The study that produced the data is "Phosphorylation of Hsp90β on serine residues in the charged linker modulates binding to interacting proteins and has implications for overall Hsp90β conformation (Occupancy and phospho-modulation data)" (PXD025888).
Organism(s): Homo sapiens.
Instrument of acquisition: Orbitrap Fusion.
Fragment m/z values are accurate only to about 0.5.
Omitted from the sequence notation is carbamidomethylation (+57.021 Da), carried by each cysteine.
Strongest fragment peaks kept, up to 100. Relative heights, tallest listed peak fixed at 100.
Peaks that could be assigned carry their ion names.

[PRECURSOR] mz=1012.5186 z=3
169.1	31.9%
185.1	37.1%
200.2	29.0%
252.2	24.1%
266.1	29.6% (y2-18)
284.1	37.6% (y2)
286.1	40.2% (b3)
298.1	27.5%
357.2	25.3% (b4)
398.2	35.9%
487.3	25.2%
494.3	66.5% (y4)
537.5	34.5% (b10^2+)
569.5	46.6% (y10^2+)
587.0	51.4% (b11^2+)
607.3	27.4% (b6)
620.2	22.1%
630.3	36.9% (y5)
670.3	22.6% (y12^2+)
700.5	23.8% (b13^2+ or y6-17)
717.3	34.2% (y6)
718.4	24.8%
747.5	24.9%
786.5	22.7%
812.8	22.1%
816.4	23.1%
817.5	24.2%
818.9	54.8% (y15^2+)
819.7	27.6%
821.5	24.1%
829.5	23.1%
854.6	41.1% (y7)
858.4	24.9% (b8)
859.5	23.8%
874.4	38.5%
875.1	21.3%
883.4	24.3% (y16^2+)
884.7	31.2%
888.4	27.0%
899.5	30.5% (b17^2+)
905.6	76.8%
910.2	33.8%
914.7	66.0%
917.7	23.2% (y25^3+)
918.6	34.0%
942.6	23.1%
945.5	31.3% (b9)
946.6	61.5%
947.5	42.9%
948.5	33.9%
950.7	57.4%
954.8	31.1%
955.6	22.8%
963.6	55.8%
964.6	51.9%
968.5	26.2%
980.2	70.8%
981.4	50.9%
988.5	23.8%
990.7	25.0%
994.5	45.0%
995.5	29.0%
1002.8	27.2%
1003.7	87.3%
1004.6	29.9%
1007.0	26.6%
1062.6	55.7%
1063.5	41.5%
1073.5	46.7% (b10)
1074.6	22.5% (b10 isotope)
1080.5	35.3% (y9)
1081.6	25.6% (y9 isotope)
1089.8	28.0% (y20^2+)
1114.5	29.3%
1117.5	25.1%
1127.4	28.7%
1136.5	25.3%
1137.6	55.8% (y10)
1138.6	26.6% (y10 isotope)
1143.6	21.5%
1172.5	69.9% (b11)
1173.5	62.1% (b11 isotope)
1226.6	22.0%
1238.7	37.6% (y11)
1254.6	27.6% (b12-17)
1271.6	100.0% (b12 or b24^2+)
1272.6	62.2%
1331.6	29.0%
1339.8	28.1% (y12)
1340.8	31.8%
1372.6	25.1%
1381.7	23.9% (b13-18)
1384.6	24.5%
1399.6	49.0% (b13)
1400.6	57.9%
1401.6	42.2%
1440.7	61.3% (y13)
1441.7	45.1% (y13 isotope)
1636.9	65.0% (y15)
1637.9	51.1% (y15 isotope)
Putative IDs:
1. DGLASYNHSQVVQPVTTTGPEHSK[Label:13C(6)15N(2)]PLEK[Label:13C(6)15N(2)], probability 0.99
Chemical formula: C119[13C]12H207N33[15N]4O45
Mass error: +0.3 ppm
Explained intensity: 42%
Protein: Aryl hydrocarbon receptor nuclear translocator (ARNT, P27540)
Location: 517-544
Residues the ladder does not order: D1-L3, S5-Y6, N7-H8, P14-V15, P20-E21, P25-L26, E27-K28